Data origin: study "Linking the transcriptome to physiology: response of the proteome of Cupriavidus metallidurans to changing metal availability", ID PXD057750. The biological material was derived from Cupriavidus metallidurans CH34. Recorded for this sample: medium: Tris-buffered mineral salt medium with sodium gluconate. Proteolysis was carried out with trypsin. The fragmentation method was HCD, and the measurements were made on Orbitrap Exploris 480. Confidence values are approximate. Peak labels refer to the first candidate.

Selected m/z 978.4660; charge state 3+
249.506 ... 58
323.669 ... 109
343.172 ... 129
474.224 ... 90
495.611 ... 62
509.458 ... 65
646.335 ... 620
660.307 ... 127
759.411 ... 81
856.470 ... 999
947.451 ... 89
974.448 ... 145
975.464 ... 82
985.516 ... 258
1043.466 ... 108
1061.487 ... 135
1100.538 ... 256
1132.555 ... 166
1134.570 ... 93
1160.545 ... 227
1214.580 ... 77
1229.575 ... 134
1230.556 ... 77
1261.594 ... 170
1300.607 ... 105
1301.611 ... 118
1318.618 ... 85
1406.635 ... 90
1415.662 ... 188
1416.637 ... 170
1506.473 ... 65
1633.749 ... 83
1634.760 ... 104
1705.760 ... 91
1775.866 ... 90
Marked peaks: 323.67 = y6++, 343.17 = b3, 646.34 = y6, 660.31 = b6, 759.41 = y7, 856.47 = y8, 974.45 = b8, 985.52 = y9, 1043.47 = b9-H2O, 1061.49 = b9, 1100.54 = y10, 1132.56 = a10, 1160.55 = b10, 1229.58 = y11, 1261.59 = b11, 1300.61 = y12, 1301.61 = b12-NH3, 1318.62 = b12, 1415.66 = y13, 1633.75 = b15, 1634.76 = b15 isotope
Leading candidate: ADRPGYWQSVTGSLDAEDEPLPMTAAR 99%
Precursor mass error: +3.4 ppm
Intensity explained: 78%
Backbone bonds with an ion: 15 of 26
Source protein: dATP pyrophosphohydrolase protein (ntpA, Q1LRG0)
Residues: 36-62
Protein's organism: Cupriavidus metallidurans
Observed mass: 2932.376 Da
Order not shown by the fragments: A1-R3, P4-Y6, W7-Q8, S13-L14, P22-R27